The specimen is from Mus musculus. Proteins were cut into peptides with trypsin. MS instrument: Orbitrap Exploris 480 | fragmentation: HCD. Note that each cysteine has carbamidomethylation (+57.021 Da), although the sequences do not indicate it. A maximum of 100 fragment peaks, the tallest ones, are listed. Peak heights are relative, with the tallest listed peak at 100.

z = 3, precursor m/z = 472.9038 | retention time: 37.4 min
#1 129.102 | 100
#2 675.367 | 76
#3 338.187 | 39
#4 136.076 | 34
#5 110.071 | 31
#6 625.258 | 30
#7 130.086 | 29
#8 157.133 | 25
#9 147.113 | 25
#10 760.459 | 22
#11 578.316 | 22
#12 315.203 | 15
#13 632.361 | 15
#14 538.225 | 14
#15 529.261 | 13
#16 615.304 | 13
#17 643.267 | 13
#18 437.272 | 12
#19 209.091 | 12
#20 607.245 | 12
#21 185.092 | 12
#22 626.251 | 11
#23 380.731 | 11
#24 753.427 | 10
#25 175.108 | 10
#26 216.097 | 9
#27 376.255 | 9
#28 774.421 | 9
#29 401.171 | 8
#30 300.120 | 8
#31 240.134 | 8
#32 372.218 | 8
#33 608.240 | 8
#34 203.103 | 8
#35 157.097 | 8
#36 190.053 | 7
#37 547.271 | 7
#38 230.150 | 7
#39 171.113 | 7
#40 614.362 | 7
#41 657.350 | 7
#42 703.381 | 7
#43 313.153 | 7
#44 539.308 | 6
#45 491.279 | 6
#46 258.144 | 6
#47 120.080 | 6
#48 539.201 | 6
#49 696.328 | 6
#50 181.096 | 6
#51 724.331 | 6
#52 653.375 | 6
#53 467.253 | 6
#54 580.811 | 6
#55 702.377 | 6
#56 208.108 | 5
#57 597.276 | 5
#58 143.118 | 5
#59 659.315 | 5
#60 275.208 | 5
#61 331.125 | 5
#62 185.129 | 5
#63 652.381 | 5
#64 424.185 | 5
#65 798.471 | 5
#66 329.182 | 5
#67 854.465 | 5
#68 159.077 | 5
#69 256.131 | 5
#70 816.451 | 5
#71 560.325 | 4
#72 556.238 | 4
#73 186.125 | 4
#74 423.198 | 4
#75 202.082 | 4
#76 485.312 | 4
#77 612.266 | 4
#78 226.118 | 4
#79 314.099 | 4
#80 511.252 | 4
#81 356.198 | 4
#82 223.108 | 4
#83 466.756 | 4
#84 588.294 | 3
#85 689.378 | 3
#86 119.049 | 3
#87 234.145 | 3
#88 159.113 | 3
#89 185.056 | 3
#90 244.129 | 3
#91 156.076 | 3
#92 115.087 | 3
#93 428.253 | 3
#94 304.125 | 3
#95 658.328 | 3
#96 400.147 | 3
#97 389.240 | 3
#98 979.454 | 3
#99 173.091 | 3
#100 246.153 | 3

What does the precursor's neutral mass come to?
1415.690 Da, where the mass equals 3 times (m/z − 1.00728).

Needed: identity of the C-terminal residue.
K (lysine).

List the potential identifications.
QPSQDSVPSDTKK (99%)

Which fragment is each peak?
147.113 y1 | 275.208 y2 | 376.255 y3 | 491.279 y4 | 578.316 y5 | 675.367 y6 | 338.187 y6²⁺ | 226.118 b2 | 313.153 b3 | 556.238 b5 | 643.267 b6 | 129.102 y1-H2O | 130.086 y1-NH3 | 657.350 y6-H2O | 329.182 y6-H2O²⁺ | 208.108 b2-H2O | 209.091 b2-NH3 | 423.198 b4-H2O | 424.185 b4-NH3 | 538.225 b5-H2O | 625.258 b6-H2O | 724.331 b7-H2O | 300.120 int(PSD) | 331.125 int(SQD) | 529.261 int(PSDTK)

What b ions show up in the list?
b2, b3, b5 and b6.

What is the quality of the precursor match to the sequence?
Against the calculated m/z of 472.9037, the error is +0.2 ppm.

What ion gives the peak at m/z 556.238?
The peak at m/z 556.238 is assigned to b5, which represents the first 5 residues (QPSQD), charge 1+.